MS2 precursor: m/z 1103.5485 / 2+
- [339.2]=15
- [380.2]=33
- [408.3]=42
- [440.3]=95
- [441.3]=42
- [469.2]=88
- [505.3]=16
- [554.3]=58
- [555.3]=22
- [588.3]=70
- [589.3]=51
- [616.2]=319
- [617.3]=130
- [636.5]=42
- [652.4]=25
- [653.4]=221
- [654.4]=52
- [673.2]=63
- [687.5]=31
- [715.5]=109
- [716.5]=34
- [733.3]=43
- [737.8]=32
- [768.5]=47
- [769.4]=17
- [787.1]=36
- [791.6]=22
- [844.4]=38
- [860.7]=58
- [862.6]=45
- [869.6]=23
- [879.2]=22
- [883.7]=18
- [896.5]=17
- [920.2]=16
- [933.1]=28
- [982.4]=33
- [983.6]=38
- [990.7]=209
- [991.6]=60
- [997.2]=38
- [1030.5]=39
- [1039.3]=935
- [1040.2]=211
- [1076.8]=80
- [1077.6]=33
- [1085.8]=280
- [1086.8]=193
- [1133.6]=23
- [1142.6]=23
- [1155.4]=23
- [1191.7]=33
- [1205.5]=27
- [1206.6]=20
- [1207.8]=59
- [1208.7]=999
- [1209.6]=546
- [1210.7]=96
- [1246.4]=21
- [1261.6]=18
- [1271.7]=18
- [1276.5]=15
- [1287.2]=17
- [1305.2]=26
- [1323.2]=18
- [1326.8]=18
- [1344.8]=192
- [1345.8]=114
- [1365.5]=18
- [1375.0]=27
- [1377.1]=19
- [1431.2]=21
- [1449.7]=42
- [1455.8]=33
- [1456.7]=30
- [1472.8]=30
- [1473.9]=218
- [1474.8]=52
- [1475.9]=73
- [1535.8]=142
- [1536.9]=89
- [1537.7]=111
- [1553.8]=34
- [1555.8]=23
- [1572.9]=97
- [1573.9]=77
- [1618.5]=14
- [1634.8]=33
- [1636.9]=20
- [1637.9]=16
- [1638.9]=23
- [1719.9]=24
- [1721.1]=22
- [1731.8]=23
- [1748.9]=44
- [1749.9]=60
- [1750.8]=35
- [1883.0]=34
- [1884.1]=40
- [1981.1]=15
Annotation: 440.3 = y4 | 554.3 = y5 | 653.4 = y6 | 768.5 = y7 | 896.5 = y8 | 983.6 = y9 | 1208.7 = y11 | 1344.8 = y12 | 1473.9 = y13 | 1572.9 = y14 | 787.1 = y14++ | 1719.9 = y15 | 860.7 = y15++ | 1883.0 = y16 | 990.7 = y17++ | 1039.3 = y18++ | 862.6 = b7 | 1553.8 = b13 | 636.5 = y6-NH3 | 1191.7 = y11-NH3 | 1455.8 = y13-H2O | 1555.8 = y14-NH3 | 469.2 = b4-H2O | 616.2 = b5-H2O | 715.5 = b6-H2O | 844.4 = b7-H2O | 1535.8 = b13-H2O | 1634.8 = b14-H2O | 1748.9 = b15-H2O | 1749.9 = b15-NH3 | 555.3 = y5 M+1 | 617.3 = b5-H2O M+1 | 654.4 = y6 M+1 | 716.5 = b6-H2O M+1 | 769.4 = y7 M+1 | 1209.6 = y11 M+1 | 1345.8 = y12 M+1 | 1474.8 = y13 M+1 | 1536.9 = b13-H2O M+1 | 1573.9 = y14 M+1 | 1721.1 = y15 M+1 | 1750.8 = b15-NH3 M+1 | 1884.1 = y16 M+1
Assignment: EPPYFVEK(+8)PQSQDVNPGTR(+10) (prob. 99%)
Elemental formula: C85[13C]12H146N20[15N]6O32
Error: +0.2 ppm
Share of listed intensity explained: 69%
Bond coverage: 14 of 18
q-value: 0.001
Species: Mus musculus

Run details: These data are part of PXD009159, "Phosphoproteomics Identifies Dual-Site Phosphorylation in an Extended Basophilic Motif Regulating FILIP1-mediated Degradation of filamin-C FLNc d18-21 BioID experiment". Sample organism: Mus musculus. The study asks which proteins lie close to the filamin-C (FLNc) Ig-like domains 18-21, including its unique insert, in contracting mouse myotubes, using quantitative BioID. SILAC-labelled C2 myotubes expressing BirA* alone, BirA*-FLNc d18-21 with biotin, or BirA*-FLNc d18-21 without biotin were mixed 1:1:1 before streptavidin pull-down. Conditions of this sample: strain: C2; material: myotubes; treatment: electrical pulse stimulation 4 h; time: differentiation day 4; extract: streptavidin pull-down of biotinylated proteins; mixed conditions: BirA* control, BirA*-FLNc d18-21 with biotin, BirA*-FLNc d18-21 without biotin. The peptides result from digestion with trypsin. Instrument used: LTQ Orbitrap Elite. Fragments were measured at unit resolution, so match them within 0.5 m/z.